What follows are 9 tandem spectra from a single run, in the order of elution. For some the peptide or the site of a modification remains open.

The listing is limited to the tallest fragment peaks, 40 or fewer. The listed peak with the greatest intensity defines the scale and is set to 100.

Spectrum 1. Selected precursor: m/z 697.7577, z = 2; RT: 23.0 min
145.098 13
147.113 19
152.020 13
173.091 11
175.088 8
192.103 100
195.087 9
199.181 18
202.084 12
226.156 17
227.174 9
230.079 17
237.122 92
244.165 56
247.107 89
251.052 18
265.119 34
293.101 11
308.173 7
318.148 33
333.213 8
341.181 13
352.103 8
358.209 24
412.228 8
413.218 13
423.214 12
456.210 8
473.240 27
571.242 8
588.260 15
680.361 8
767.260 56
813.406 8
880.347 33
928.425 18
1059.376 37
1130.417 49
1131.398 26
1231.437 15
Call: YTAC[+57.0215]LC[+57.0215]DDNPK + a potassium ion in place of a proton (+37.956 Da) (site open), probability 90%
Peaks accounted for: 237.122 (a2) | 247.107 (b2-H2O) | 244.165 (y2) | 1130.417 (y9) | 1059.376 (y8) | 265.119 (b2) | 318.148 (b3-H2O) | 473.240 (y4) | 358.209 (y3) | 147.113 (y1) | 230.079 (internal DN) | 226.156 (y2-H2O) | 1231.437 (y10) | 341.181 (y3-NH3) | 145.098 (internal TA-CO) | 202.084 (internal DN-CO) | 173.091 (internal TA) | 456.210 (y4-NH3)

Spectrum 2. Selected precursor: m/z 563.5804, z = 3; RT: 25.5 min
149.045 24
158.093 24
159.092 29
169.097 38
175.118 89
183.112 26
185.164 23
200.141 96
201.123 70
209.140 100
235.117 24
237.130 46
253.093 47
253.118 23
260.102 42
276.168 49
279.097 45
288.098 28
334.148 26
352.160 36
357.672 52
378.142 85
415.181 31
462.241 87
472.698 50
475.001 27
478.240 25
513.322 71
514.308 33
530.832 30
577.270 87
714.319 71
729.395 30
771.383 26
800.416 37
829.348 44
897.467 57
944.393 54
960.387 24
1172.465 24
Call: none found

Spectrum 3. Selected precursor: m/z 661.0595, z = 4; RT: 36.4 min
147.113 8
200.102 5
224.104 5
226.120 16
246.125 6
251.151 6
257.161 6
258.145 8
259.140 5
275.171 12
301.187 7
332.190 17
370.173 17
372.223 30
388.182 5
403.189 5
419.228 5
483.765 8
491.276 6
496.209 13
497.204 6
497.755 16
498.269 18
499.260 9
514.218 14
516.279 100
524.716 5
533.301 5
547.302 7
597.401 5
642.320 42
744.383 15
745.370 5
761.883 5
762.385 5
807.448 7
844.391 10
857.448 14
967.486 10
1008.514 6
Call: KLQC[+57.0215]VDLHVISNDVC[+57.0215]AQVHPQK with an iron(III) ion in place of three protons (+52.911 Da); the site is not settled, probability 40%
Peaks accounted for: 372.223 (y3) | 497.755 (b8^2) | 744.383 (b6) | 857.448 (b7) | 275.171 (y2) | 967.486 (y8) | 147.113 (y1) | 258.145 (y2-NH3) | 547.302 (b9^2) | 807.448 (y7) | 257.161 (y2-H2O) | 491.276 (y4-H2O)

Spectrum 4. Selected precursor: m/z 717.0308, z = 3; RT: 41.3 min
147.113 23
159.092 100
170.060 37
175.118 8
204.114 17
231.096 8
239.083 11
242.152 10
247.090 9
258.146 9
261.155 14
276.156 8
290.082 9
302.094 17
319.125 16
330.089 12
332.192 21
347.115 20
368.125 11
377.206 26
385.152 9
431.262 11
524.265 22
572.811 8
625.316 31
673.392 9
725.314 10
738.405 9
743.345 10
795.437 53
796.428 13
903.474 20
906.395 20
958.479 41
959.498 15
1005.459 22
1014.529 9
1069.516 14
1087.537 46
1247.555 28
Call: KQGGSQ[-17.0265]SSYVLQTEELVANK, probability 20%; or KQ[-17.0265]GGSQSSYVLQTEELVANK, probability 20%
Peaks accounted for (first sequence): 147.113 (y1) | 1005.459 (b10) | 332.192 (y3) | 906.395 (b9) | 903.474 (y8) | 261.155 (y2) | 431.262 (y4) | 725.314 (b8-H2O) | 673.392 (y6) | 572.811 (y10^2)

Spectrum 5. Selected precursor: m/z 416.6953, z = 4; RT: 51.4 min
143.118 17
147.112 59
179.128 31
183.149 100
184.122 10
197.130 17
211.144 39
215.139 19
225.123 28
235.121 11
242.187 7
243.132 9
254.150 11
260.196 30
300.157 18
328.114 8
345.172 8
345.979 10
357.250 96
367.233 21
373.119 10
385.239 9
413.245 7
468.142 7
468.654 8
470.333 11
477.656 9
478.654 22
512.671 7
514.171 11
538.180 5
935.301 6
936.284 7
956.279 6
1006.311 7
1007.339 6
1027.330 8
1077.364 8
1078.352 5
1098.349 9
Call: ELGIC[+57.0215]PDDAAVIPIK with an iron(III) ion in place of three protons (+52.911 Da); the site is not settled, probability 90%
Peaks accounted for: 183.149 (internal IP-CO) | 357.250 (y3) | 147.112 (y1) | 211.144 (internal IP) | 179.128 (y3^2) | 260.196 (y2) | 225.123 (b2-H2O) | 215.139 (a2) | 300.157 (b3) | 470.333 (y4) | 243.132 (b2) | 1077.364 (b10-H2O) | 1006.311 (b9-H2O) | 413.245 (b4) | 242.187 (y2-H2O)

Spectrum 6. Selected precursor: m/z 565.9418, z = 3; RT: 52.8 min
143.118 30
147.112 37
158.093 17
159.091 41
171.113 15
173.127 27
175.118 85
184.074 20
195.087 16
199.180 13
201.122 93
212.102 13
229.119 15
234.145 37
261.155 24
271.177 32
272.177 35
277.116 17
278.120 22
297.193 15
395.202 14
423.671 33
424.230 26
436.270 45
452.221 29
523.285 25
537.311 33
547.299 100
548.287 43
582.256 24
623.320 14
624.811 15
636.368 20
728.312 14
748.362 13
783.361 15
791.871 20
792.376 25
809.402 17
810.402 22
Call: LSGLHGQDLFGIWSK with a calcium ion in place of two protons (+37.947 Da); the site is not settled, probability 30%
Peaks accounted for: 547.299 (b6-H2O) | 201.122 (b2) | 159.091 (imm. W) | 234.145 (y2) | 147.112 (y1) | 423.671 (b8^2) | 173.127 (a2) | 792.376 (y14^2+i) | 582.256 (b11^2) | 791.871 (y14^2) | 783.361 (y14-NH3^2) | 395.202 (internal SGLH) | 748.362 (y13^2)

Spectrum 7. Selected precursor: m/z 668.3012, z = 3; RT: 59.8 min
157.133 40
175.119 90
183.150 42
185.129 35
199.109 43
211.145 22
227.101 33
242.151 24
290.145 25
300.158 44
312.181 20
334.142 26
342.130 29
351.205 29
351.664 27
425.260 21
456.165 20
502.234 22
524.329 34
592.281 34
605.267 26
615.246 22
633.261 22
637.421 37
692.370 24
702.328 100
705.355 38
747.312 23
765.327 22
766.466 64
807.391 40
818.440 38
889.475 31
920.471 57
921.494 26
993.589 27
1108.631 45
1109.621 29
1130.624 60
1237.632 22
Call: unidentified

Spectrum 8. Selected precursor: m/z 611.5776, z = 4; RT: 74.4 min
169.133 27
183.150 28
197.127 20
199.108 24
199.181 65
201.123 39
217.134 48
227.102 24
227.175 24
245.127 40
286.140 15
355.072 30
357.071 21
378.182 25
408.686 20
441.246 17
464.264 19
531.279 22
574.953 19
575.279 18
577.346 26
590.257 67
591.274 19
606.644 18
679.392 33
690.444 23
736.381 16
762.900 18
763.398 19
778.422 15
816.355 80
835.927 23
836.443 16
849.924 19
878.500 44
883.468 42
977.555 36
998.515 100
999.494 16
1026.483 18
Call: AVVHGILMGVPVPFPIPEPDGC[+71.0371]K, probability 40%
Peaks accounted for: 816.355 (y7) | 590.257 (y5) | 878.500 (b9) | 977.555 (b10) | 577.346 (b6) | 378.182 (y3) | 408.686 (y7^2) | 464.264 (b5) | 1026.483 (y9)

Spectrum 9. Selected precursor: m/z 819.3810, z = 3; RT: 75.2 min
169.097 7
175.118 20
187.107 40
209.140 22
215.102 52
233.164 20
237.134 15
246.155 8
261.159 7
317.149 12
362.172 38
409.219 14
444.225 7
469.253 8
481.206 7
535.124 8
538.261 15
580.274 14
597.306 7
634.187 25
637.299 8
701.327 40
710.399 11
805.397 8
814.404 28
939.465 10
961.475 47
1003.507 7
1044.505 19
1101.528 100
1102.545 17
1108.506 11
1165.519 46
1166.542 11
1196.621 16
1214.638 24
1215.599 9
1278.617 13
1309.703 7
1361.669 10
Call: no confident match

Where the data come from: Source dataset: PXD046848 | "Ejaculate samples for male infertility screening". Derived from Homo sapiens. The study compares the proteome of whole ejaculate with the proteomes of seminal plasma and spermatozoa separated from the same ejaculate. The aim is to judge whether ejaculate can serve as a simple specimen for protein markers of male fertility. Semen came from three healthy normozoospermic fertile donors; each fraction was measured by label-free shotgun proteomics with technical replicate injections. Recorded for this sample: material: whole ejaculate; clinical group: healthy normozoospermic fertile. The digesting enzyme was trypsin. The mass spectrometer used for acquisition was Q Exactive HF.